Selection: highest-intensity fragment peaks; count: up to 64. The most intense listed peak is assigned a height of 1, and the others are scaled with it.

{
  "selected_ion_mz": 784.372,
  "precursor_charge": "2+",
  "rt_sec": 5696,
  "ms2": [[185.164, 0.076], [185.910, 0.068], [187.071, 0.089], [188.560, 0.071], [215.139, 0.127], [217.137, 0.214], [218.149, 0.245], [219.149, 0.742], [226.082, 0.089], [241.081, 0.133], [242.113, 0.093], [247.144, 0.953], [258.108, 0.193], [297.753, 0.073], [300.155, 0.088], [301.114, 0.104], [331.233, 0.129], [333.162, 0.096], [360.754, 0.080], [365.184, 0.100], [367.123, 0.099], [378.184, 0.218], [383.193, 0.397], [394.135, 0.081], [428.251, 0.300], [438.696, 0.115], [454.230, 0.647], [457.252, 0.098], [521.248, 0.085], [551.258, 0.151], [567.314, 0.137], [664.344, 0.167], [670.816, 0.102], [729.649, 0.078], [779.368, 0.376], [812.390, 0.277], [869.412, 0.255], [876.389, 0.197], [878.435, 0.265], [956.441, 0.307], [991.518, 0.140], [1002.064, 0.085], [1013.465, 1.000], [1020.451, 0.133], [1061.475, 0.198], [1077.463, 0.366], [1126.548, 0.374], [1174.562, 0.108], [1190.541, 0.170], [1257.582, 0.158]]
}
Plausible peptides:
1. FVMIGSGPEEAQM(+15.99)R [0.90]
Mods: oxidation on M13; Molecular formula: C66H106N18O22S2; Share of listed intensity explained: 51%; Bond coverage: 6 of 13; Protein match: Glycosyl transferase (CT1882, Q8KBA7); Position in protein: 233-246; Species: Chlorobaculum tepidum; Residues whose order the peaks leave open: F1-V2, S6-G7, P8-E10, A11-R14
Peak identities: 521.25 y4, 876.39 y7, 438.70 y7++, 1020.45 y9, 1077.46 y10, 1190.54 y11, 247.14 b2, 378.18 b3, 457.25 y4-CH4SO, 812.39 y7-CH4SO, 869.41 y8-CH4SO, 956.44 y9-CH4SO, 1013.47 y10-CH4SO, 1126.55 y11-CH4SO, 1257.58 y12-CH4SO, 219.15 a2, 242.11 internal-SGP

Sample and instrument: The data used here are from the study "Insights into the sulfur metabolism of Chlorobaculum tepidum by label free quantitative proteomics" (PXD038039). Sample source (organism): Chlorobaculum tepidum TLS. Sample details: material: whole cell lysate; time: 20 hours post incubation. For digestion, trypsin was used. Ion dissociation was performed by HCD.